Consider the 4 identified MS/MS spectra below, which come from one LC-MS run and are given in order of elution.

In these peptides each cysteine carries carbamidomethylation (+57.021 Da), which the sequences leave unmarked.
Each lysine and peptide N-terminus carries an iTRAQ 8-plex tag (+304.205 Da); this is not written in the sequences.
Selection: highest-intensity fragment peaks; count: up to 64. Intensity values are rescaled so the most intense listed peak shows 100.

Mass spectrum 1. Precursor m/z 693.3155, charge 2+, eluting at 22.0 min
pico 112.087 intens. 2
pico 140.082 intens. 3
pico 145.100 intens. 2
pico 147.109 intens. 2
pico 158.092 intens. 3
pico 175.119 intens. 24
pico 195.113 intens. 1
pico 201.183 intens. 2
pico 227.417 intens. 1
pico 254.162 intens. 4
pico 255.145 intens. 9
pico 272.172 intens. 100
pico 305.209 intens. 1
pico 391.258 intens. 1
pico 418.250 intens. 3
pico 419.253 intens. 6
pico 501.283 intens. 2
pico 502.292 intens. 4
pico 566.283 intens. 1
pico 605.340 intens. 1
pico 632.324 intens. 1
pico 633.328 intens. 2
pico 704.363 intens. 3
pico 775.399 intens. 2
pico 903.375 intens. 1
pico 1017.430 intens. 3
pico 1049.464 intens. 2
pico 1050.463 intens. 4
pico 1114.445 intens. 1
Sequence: NM(ox)MAACDPR
Conf.: 85%
Lower-ranked matches: NMM(ox)AACDPR, probability 10%
The fragments leave the site open.
Chemical formula: C47[13C]7H92N17[15N]O18S3; Bonds covered: 4 of 8
Annotated peaks (best match):
pico 112.087 intens. 2 [imm(R-NH3)]
pico 140.082 intens. 3 [?]
pico 145.100 intens. 2 [?]
pico 147.109 intens. 2 [?]
pico 158.092 intens. 3 [y1-NH3]
pico 175.119 intens. 24 [y1]
pico 195.113 intens. 1 [?]
pico 201.183 intens. 2 [?]
pico 227.417 intens. 1 [?]
pico 254.162 intens. 4 [?]
pico 255.145 intens. 9 [y2-NH3]
pico 272.172 intens. 100 [y2]
pico 305.209 intens. 1 [tag ion]
pico 391.258 intens. 1 [a1]
pico 418.250 intens. 3 [?]
pico 419.253 intens. 6 [b1]
pico 501.283 intens. 2 [?]
pico 502.292 intens. 4 [b2-CH4SO]
pico 566.283 intens. 1 [b2]
pico 605.340 intens. 1 [?]
pico 632.324 intens. 1 [?]
pico 633.328 intens. 2 [b3-CH4SO]
pico 704.363 intens. 3 [b4-CH4SO]
pico 775.399 intens. 2 [b5-CH4SO]
pico 903.375 intens. 1 [y8-CH4SO]
pico 1017.430 intens. 3 [?]
pico 1049.464 intens. 2 [?]
pico 1050.463 intens. 4 [b7-CH4SO]
pico 1114.445 intens. 1 [b7]

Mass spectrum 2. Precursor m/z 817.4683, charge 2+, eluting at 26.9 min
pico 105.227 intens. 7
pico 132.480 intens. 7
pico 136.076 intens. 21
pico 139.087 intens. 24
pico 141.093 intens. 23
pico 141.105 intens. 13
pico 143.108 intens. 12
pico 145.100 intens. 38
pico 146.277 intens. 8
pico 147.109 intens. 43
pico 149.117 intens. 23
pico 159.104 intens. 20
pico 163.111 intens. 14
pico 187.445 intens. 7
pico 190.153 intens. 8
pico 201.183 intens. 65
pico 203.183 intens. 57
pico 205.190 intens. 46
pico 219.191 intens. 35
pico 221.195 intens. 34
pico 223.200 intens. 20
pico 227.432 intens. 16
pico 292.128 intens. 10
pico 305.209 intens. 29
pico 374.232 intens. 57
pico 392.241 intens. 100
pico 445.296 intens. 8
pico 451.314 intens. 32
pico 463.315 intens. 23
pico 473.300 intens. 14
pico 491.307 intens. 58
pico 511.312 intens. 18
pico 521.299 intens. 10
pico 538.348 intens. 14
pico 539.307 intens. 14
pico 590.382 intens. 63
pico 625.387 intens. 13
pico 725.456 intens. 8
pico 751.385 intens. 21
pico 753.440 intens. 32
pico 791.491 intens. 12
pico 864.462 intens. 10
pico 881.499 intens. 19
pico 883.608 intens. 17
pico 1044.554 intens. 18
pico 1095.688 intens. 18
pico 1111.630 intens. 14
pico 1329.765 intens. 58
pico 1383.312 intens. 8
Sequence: SVVYQQSSK
Conf.: 99%
Chemical formula: C58[13C]14H120N18[15N]2O22; Bonds covered: 8 of 8
Annotated peaks:
pico 105.227 intens. 7 [?]
pico 132.480 intens. 7 [?]
pico 136.076 intens. 21 [imm(Y)]
pico 139.087 intens. 24 [?]
pico 141.093 intens. 23 [?]
pico 141.105 intens. 13 [?]
pico 143.108 intens. 12 [?]
pico 145.100 intens. 38 [?]
pico 146.277 intens. 8 [?]
pico 147.109 intens. 43 [?]
pico 149.117 intens. 23 [?]
pico 159.104 intens. 20 [?]
pico 163.111 intens. 14 [?]
pico 187.445 intens. 7 [?]
pico 190.153 intens. 8 [?]
pico 201.183 intens. 65 [?]
pico 203.183 intens. 57 [?]
pico 205.190 intens. 46 [?]
pico 219.191 intens. 35 [?]
pico 221.195 intens. 34 [?]
pico 223.200 intens. 20 [?]
pico 227.432 intens. 16 [?]
pico 292.128 intens. 10 [?]
pico 305.209 intens. 29 [tag ion]
pico 374.232 intens. 57 [?]
pico 392.241 intens. 100 [b1]
pico 445.296 intens. 8 [?]
pico 451.314 intens. 32 [y1]
pico 463.315 intens. 23 [a2]
pico 473.300 intens. 14 [b2-H2O]
pico 491.307 intens. 58 [b2]
pico 511.312 intens. 18 [?]
pico 521.299 intens. 10 [?]
pico 538.348 intens. 14 [y2]
pico 539.307 intens. 14 [?]
pico 590.382 intens. 63 [b3]
pico 625.387 intens. 13 [y3]
pico 725.456 intens. 8 [?]
pico 751.385 intens. 21 [?]
pico 753.440 intens. 32 [b4]
pico 791.491 intens. 12 [?]
pico 864.462 intens. 10 [b5-NH3]
pico 881.499 intens. 19 [b5]
pico 883.608 intens. 17 [?]
pico 1044.554 intens. 18 [y6]
pico 1095.688 intens. 18 [?]
pico 1111.630 intens. 14 [?]
pico 1329.765 intens. 58 [?]
pico 1383.312 intens. 8 [?]

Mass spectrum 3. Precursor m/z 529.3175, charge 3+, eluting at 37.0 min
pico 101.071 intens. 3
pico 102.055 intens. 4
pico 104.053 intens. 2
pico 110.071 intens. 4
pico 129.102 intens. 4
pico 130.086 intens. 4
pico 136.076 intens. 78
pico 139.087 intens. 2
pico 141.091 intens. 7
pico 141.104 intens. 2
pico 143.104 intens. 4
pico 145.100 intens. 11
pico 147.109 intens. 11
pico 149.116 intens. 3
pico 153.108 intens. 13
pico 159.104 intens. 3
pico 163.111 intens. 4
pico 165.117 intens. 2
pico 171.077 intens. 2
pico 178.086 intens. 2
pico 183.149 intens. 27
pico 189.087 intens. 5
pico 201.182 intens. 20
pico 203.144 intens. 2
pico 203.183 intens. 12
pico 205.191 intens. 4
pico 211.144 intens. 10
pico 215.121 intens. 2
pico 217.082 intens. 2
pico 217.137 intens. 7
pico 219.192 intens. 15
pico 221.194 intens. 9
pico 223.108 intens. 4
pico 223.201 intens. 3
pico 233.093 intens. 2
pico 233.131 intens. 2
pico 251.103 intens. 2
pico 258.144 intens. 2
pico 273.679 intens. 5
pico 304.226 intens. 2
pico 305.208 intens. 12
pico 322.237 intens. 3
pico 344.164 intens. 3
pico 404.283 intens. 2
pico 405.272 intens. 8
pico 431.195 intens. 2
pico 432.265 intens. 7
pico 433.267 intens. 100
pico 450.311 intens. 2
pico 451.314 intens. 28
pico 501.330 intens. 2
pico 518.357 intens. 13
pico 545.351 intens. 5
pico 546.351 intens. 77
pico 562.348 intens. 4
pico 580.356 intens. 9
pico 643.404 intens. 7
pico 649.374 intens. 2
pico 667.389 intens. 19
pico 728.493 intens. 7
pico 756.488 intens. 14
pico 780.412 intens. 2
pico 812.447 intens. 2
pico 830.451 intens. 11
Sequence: QLPIYSEK
Conf.: 99%
Chemical formula: C59[13C]14H120N16[15N]2O20; Bonds covered: 7 of 7
Annotated peaks:
pico 101.071 intens. 3 [imm(Q)]
pico 102.055 intens. 4 [imm(E)]
pico 104.053 intens. 2 [?]
pico 110.071 intens. 4 [?]
pico 129.102 intens. 4 [?]
pico 130.086 intens. 4 [?]
pico 136.076 intens. 78 [imm(Y)]
pico 139.087 intens. 2 [?]
pico 141.091 intens. 7 [?]
pico 141.104 intens. 2 [?]
pico 143.104 intens. 4 [?]
pico 145.100 intens. 11 [?]
pico 147.109 intens. 11 [?]
pico 149.116 intens. 3 [?]
pico 153.108 intens. 13 [?]
pico 159.104 intens. 3 [?]
pico 163.111 intens. 4 [?]
pico 165.117 intens. 2 [?]
pico 171.077 intens. 2 [?]
pico 178.086 intens. 2 [?]
pico 183.149 intens. 27 [LP-CO internal]
pico 189.087 intens. 5 [SE-CO internal]
pico 201.182 intens. 20 [?]
pico 203.144 intens. 2 [?]
pico 203.183 intens. 12 [?]
pico 205.191 intens. 4 [?]
pico 211.144 intens. 10 [LP internal]
pico 215.121 intens. 2 [?]
pico 217.082 intens. 2 [SE internal]
pico 217.137 intens. 7 [?]
pico 219.192 intens. 15 [?]
pico 221.194 intens. 9 [?]
pico 223.108 intens. 4 [YS-CO internal]
pico 223.201 intens. 3 [?]
pico 233.093 intens. 2 [YS-H2O internal]
pico 233.131 intens. 2 [?]
pico 251.103 intens. 2 [YS internal]
pico 258.144 intens. 2 [?]
pico 273.679 intens. 5 [?]
pico 304.226 intens. 2 [?]
pico 305.208 intens. 12 [tag ion]
pico 322.237 intens. 3 [?]
pico 344.164 intens. 3 [?]
pico 404.283 intens. 2 [?]
pico 405.272 intens. 8 [a1]
pico 431.195 intens. 2 [?]
pico 432.265 intens. 7 [?]
pico 433.267 intens. 100 [b1]
pico 450.311 intens. 2 [?]
pico 451.314 intens. 28 [y1]
pico 501.330 intens. 2 [?]
pico 518.357 intens. 13 [a2]
pico 545.351 intens. 5 [?]
pico 546.351 intens. 77 [b2]
pico 562.348 intens. 4 [y2-H2O]
pico 580.356 intens. 9 [y2]
pico 643.404 intens. 7 [b3]
pico 649.374 intens. 2 [y3-H2O]
pico 667.389 intens. 19 [y3]
pico 728.493 intens. 7 [a4]
pico 756.488 intens. 14 [b4]
pico 780.412 intens. 2 [?]
pico 812.447 intens. 2 [y4-H2O]
pico 830.451 intens. 11 [y4]

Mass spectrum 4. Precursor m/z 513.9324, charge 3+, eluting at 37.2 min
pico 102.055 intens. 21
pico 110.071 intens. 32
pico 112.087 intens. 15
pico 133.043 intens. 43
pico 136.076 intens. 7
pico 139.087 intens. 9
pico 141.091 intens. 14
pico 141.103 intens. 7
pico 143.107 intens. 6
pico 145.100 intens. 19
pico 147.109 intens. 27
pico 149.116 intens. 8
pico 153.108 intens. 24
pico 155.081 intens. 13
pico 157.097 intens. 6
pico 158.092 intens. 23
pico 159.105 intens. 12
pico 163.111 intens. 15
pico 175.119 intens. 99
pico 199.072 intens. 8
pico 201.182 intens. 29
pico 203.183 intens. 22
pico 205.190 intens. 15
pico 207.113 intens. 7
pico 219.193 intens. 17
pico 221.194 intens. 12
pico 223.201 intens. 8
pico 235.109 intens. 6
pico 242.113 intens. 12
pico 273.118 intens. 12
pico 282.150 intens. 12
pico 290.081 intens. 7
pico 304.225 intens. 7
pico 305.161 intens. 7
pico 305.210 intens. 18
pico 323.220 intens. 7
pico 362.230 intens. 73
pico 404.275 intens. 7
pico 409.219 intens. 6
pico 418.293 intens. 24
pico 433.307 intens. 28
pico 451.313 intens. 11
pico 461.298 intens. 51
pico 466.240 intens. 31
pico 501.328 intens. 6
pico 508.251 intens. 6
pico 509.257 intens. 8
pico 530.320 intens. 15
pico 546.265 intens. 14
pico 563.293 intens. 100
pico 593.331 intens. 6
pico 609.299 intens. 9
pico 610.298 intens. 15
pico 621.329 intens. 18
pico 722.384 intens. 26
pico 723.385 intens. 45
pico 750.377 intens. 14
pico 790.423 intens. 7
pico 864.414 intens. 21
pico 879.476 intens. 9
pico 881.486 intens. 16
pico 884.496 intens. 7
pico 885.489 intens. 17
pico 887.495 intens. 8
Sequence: GVCENLPGSFR
Conf.: 99%
Chemical formula: C59[13C]7H106N19[15N]O20S; Bonds covered: 9 of 10
Annotated peaks:
pico 102.055 intens. 21 [imm(E)]
pico 110.071 intens. 32 [?]
pico 112.087 intens. 15 [imm(R-NH3)]
pico 133.043 intens. 43 [imm(C(cam))]
pico 136.076 intens. 7 [?]
pico 139.087 intens. 9 [?]
pico 141.091 intens. 14 [?]
pico 141.103 intens. 7 [?]
pico 143.107 intens. 6 [?]
pico 145.100 intens. 19 [?]
pico 147.109 intens. 27 [?]
pico 149.116 intens. 8 [?]
pico 153.108 intens. 24 [?]
pico 155.081 intens. 13 [PG internal]
pico 157.097 intens. 6 [?]
pico 158.092 intens. 23 [y1-NH3]
pico 159.105 intens. 12 [?]
pico 163.111 intens. 15 [?]
pico 175.119 intens. 99 [y1]
pico 199.072 intens. 8 [?]
pico 201.182 intens. 29 [?]
pico 203.183 intens. 22 [?]
pico 205.190 intens. 15 [?]
pico 207.113 intens. 7 [SF-CO internal]
pico 219.193 intens. 17 [?]
pico 221.194 intens. 12 [?]
pico 223.201 intens. 8 [?]
pico 235.109 intens. 6 [SF internal]
pico 242.113 intens. 12 [PGS internal]
pico 273.118 intens. 12 [?]
pico 282.150 intens. 12 [y5++]
pico 290.081 intens. 7 [CE internal]
pico 304.225 intens. 7 [?]
pico 305.161 intens. 7 [y2-NH3]
pico 305.210 intens. 18 [tag ion]
pico 323.220 intens. 7 [?]
pico 362.230 intens. 73 [b1]
pico 404.275 intens. 7 [?]
pico 409.219 intens. 6 [y3]
pico 418.293 intens. 24 [?]
pico 433.307 intens. 28 [a2]
pico 451.313 intens. 11 [?]
pico 461.298 intens. 51 [b2]
pico 466.240 intens. 31 [y4]
pico 501.328 intens. 6 [?]
pico 508.251 intens. 6 [parent-NH3+++]
pico 509.257 intens. 8 [?]
pico 530.320 intens. 15 [?]
pico 546.265 intens. 14 [y5-NH3]
pico 563.293 intens. 100 [y5]
pico 593.331 intens. 6 [a3]
pico 609.299 intens. 9 [?]
pico 610.298 intens. 15 [?]
pico 621.329 intens. 18 [b3]
pico 722.384 intens. 26 [a4]
pico 723.385 intens. 45 [?]
pico 750.377 intens. 14 [b4]
pico 790.423 intens. 7 [y7]
pico 864.414 intens. 21 [b5]
pico 879.476 intens. 9 [?]
pico 881.486 intens. 16 [?]
pico 884.496 intens. 7 [?]
pico 885.489 intens. 17 [?]
pico 887.495 intens. 8 [?]

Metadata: Sample source (organism): Capra hircus. Sample conditions: strain: Anhui white goat; material: ovary; itraq mix: prepubertal and pubertal ovaries. Enzyme: trypsin. The instrument in this experiment was Q Exactive HF.